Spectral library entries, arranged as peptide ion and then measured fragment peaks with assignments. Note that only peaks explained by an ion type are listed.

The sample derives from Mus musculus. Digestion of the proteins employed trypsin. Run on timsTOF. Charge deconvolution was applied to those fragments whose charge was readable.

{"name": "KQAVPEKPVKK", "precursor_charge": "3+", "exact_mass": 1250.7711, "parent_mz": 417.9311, "peak_list": [[129.10, 100, "y1-H2O"], [471.33, 24, "y4"], [825.52, 13, "y7"], [147.11, 13, "y1"], [130.09, 12, "y1-NH3"], [427.27, 12, "b4"], [355.20, 10, "internal PEK"], [240.13, 9, "b2-NH3"], [325.23, 8, "internal KPV"], [275.21, 7, "y2"], [299.17, 7, "internal QAV"], [410.24, 7, "b4-NH3"], [311.17, 4, "b3-NH3"], [337.19, 4, "internal PEK-H2O"], [1105.67, 4, "b10"], [257.20, 4, "y2-H2O"], [453.32, 3, "y4-H2O"], [328.20, 3, "b3"], [653.36, 3, "b6"], [236.17, 3, "y4 2+"], [551.32, 2, "internal PEKPV"], [101.07, 2, "immonium Q"], [101.11, 2, "a1"]]}
Estimated confidence: 0.99

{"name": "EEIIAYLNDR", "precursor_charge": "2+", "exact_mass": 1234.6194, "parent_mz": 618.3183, "peak_list": [[86.10, 100, "immonium L/I"], [136.08, 49, "immonium Y"], [751.37, 34, "y6"], [864.46, 21, "y7"], [259.09, 20, "b2"], [175.12, 15, "y1"], [199.18, 14, "internal II-CO"], [227.18, 12, "internal II"], [680.34, 12, "y5"], [102.06, 10, "a1"], [231.10, 8, "a2"], [87.06, 7, "immonium N"], [372.18, 6, "b3"], [977.54, 6, "y8"], [241.08, 6, "b2-H2O"], [517.27, 6, "y4"]]}
Estimated confidence: 0.99